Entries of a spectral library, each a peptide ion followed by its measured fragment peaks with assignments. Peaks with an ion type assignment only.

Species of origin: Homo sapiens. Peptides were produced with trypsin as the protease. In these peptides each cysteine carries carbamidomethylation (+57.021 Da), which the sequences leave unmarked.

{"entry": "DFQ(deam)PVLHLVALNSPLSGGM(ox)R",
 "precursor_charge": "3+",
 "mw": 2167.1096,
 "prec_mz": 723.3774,
 "peak_list": [[120.081, 47, "F immonium"], [143.118, 25, "int. VA-28"], [171.113, 12, "int. VA"], [175.119, 20, "y1"], [197.129, 11, "int. PV"], [235.108, 100, "a2"], [263.104, 34, "b2"], [367.189, 35, "y7^2"], [410.700, 11, "y8^2"], [459.232, 26, "y5-64"], [523.225, 28, "y5"], [636.318, 20, "y6"], [669.372, 50, "y7-64"], [733.363, 65, "y7"], [756.397, 16, "y8-64"], [820.401, 22, "y8"], [838.410, 15, "b7"], [870.451, 25, "y9-64"], [934.446, 14, "y9"], [951.493, 14, "b8"], [1050.581, 17, "b9"], [1121.597, 22, "b10"]]}
Match confidence: strong, 90%